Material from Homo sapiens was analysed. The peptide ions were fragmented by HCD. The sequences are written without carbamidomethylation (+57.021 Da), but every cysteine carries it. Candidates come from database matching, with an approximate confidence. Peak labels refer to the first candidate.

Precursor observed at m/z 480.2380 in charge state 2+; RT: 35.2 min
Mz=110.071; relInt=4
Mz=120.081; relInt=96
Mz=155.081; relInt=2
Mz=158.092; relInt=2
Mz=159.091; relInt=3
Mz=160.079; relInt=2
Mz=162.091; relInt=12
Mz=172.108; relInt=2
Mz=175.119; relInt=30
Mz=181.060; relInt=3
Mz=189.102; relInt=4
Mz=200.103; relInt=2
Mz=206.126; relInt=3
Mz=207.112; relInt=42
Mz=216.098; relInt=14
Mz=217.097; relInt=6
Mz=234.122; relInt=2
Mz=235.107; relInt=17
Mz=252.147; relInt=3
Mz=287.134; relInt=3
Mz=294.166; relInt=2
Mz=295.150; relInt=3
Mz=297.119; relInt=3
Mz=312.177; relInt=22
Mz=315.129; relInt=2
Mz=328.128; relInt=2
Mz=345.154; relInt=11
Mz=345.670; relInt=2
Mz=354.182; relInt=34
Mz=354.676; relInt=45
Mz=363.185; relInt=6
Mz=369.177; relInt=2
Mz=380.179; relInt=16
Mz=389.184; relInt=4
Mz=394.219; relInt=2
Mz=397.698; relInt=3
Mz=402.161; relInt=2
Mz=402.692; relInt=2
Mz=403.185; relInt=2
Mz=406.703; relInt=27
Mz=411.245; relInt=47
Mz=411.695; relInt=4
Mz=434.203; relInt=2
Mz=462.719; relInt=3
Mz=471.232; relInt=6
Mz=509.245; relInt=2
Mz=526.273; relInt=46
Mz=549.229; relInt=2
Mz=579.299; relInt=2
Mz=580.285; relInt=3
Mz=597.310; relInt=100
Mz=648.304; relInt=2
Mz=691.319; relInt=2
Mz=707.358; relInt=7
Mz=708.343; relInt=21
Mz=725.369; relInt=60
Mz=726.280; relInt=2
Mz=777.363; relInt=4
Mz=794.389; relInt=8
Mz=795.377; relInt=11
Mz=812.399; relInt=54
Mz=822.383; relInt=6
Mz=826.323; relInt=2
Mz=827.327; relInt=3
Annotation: y1 +R (175.119), y2 +H (312.177), y3 +V (411.245), y4 +D (526.273), y5 +A (597.310), y6 +Q (725.369), y6²⁺ (363.185), y7 +S (812.399), y7²⁺ (406.703), b2 +FS (235.107), b4 +QA (434.203), b5 +D (549.229), b6 +V (648.304), y1-NH3 (158.092), y2-H2O (294.166), y2-NH3 (295.150), y3-NH3 (394.219), y4-NH3 (509.245), y5-H2O (579.299), y5-NH3 (580.285), y6-H2O (707.358), y6-NH3 (708.343), y6-H2O²⁺ (354.182), y6-NH3²⁺ (354.676), y7-H2O (794.389), y7-NH3 (795.377), y7-H2O²⁺ (397.698), b2-H2O (217.097), b3-H2O (345.154), a2 (207.112), p-H2O²⁺ (471.232), int. QA-CO (172.108), int. QA (200.103), int. SQ (216.098), int. SQA (287.134), int. QAD (315.129), int. SQAD (402.161), immonium H (110.071), immonium F (120.081)
Possible identities:
#1 FSQADVHR | confident
PTMs: none
Molecular formula: C41H62N14O13
Error: -0.7 ppm
Share of listed intensity explained: 89%
Measured neutral mass: 958.461 Da